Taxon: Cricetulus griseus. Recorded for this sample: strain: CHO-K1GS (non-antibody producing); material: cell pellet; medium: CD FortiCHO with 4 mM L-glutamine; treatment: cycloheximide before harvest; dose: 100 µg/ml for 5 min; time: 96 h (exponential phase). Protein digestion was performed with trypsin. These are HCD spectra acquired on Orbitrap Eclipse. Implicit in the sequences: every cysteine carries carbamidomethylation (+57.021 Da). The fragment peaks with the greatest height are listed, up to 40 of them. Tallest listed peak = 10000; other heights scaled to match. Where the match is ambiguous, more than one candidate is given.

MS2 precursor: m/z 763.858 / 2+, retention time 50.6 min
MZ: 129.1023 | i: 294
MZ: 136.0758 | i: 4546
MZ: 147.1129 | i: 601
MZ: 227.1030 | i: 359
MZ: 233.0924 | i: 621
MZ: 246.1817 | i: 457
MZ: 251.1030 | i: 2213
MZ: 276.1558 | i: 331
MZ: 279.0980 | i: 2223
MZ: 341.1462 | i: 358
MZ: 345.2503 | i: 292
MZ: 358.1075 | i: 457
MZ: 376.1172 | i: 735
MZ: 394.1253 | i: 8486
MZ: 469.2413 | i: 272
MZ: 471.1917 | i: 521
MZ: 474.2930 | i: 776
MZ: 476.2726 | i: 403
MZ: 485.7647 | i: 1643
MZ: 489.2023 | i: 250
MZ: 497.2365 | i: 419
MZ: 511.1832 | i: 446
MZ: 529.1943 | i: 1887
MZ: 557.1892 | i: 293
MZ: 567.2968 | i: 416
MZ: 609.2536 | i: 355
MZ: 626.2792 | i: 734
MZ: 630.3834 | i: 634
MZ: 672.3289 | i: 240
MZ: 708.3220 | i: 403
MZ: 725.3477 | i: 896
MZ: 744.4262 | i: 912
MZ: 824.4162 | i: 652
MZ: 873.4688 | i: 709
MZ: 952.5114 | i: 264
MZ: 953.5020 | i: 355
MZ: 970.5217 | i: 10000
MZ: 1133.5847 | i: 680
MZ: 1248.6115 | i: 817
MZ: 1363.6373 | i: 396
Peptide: YDDYPENGVEVVK
Conf.: 99%
Share of listed intensity explained: 88%
Bonds covered: 11 of 12
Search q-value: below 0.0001
Measured neutral mass: 1525.701 Da
Stretches of unproven order: G8-V9
What each peak is: 129.1023: y1-H2O+, 136.0758: imm Y, 147.1129: y1+, 227.1030: int(PE), 246.1817: y2+, 251.1030: a2+, 279.0980: b2+, 341.1462: int(PEN), 345.2503: y3+, 376.1172: b3-H2O+, 394.1253: b3+, 474.2930: y4+, 485.7647: y9++, 497.2365: int(PENGV), 529.1943: a4+, 557.1892: b4+, 567.2968: y10++, 626.2792: int(PENGVE), 630.3834: y6+, 744.4262: y7+, 873.4688: y8+, 952.5114: y9-H2O+, 953.5020: y9-NH3+, 970.5217: y9+, 1133.5847: y10+, 1248.6115: y11+, 1363.6373: y12+